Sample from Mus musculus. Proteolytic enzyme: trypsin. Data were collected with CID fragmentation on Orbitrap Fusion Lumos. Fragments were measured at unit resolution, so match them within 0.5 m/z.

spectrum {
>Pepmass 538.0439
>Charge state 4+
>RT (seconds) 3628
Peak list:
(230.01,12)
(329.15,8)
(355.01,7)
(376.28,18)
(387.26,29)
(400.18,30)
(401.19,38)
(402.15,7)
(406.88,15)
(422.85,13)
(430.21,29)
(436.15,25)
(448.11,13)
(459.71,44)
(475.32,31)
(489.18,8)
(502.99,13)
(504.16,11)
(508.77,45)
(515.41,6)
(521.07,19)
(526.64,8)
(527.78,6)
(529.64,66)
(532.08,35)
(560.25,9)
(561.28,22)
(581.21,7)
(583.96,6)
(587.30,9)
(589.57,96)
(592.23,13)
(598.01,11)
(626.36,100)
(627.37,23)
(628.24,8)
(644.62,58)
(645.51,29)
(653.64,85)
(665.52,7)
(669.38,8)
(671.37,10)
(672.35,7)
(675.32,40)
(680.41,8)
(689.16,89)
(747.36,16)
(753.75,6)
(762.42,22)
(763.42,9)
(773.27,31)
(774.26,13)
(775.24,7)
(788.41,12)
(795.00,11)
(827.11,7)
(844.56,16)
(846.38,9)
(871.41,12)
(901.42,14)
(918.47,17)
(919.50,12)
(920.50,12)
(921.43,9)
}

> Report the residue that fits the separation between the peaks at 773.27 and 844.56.
A gap of 71.29 fits alanine (A), residue mass 71.04.

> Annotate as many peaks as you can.
y1 376.28; y3 561.28; y5 2+ 406.88; y6 2+ 475.32; y7 2+ 532.08; y7 3+ 355.01; y8 2+ 589.57; y9 2+ 653.64; y9 3+ 436.15; y10 2+ 689.16; y10 3+ 459.71; y11 2+ 762.42; y11 3+ 508.77; y12 2+ 827.11; y13 3+ 583.96; b2 400.18; b4 626.36; b5 773.27; b6 844.56; b10 2+ 669.38; b12 2+ 795.00; b4 13C 627.37; b5 13C 774.26

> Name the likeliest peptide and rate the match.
{"(+229.16)-GLPEFAQDLHNHGQK(+229.16)": "high"}

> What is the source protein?
Sucrase-isomaltase, intestinal (Sis, F8VQM5), residues 397 to 411.